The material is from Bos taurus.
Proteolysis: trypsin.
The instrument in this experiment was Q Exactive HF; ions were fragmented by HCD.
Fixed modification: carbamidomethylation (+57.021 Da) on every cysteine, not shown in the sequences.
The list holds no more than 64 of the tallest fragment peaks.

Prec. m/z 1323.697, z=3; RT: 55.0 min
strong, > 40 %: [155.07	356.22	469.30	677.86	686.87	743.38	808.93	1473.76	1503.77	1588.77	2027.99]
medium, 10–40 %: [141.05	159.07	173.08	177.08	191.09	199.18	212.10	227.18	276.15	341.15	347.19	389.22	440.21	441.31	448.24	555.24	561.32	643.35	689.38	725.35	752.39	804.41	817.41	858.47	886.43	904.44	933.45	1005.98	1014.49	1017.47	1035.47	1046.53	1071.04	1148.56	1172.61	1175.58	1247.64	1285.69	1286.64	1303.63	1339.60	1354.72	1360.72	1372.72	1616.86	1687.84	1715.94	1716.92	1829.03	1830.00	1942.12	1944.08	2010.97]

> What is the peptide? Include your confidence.
ILEIPYKGEELSMLVLLPNEVDGLQELEDQLTAEK [99%]

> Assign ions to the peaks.
ion	m/z
a2+	199.18
internal PN	212.10
b2+	227.18
y2+	276.15
internal PNE	341.15
y3+	347.19
b3+	356.22
internal PYK	389.22
internal PNEV	440.21
a4+	441.31
y4+	448.24
b4+	469.30
internal PNEVD	555.24
y5+	561.32
b11++	643.35
b12-H2O++	677.86
b12++	686.87
y6+	689.38
b13-H2O++	743.38
b13++	752.39
y7+	804.41
b14++	808.93
b15++	858.47
y8+	933.45
y18-NH3++	1005.98
y18++	1014.49
y9+	1046.53
y19++	1071.04
b10+	1172.61
y10+	1175.58
b11+	1285.69
y11+	1303.63
b12-H2O+	1354.72
b12+	1372.72
b13+	1503.77
y14+	1588.77
b14+	1616.86
y15+	1687.84
b15+	1715.94
b16+	1829.03
y18+	2027.99